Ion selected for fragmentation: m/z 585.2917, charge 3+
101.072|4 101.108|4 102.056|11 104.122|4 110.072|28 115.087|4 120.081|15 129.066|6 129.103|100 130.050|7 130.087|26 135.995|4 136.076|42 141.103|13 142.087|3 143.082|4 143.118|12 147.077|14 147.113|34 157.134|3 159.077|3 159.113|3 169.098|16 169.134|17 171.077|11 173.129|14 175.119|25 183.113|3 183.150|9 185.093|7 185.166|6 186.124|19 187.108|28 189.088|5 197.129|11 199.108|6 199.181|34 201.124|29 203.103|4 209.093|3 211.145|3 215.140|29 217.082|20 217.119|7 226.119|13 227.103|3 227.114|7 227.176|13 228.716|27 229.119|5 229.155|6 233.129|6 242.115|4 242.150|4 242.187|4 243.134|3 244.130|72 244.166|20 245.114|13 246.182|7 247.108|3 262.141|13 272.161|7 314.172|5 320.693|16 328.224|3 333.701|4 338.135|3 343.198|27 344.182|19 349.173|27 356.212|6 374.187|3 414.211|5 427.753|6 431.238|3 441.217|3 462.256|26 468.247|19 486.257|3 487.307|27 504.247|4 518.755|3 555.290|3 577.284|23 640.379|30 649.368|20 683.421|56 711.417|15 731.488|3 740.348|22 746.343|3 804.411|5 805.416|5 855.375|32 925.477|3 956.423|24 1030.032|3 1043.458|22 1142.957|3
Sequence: LIK[Carbamidomethyl]NNASTDYDLSDK
Match probability: 65%
Not ruled out: [Carbamidomethyl]-LIKNNASTDYDLSDK, probability 5%
Fragment annotation under the best match: 101.108: immonium K, 129.103: y1-H2O, 130.087: y1-NH3, 136.076: immonium Y, 147.113: y1, 199.181: a2, 227.176: b2, 244.130: y2-H2O, 245.114: y2-NH3, 262.141: y2, 320.693: b5++, 349.173: y3, 356.212: b6++, 414.211: internal K[Carbamidomethyl]NN, 462.256: y4, 577.284: y5, 640.379: b5, 683.421: a6, 711.417: b6, 740.348: y6, 855.375: y7, 956.423: y8, 1043.458: y9

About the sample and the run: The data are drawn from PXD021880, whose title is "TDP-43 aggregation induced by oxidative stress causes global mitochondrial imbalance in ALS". Material from Mus musculus was analysed. Digestion enzyme: trypsin. Recorded on Q Exactive HF. Peaks come from MaxQuant's processed lists, in which most multiply charged fragments are given as 1+.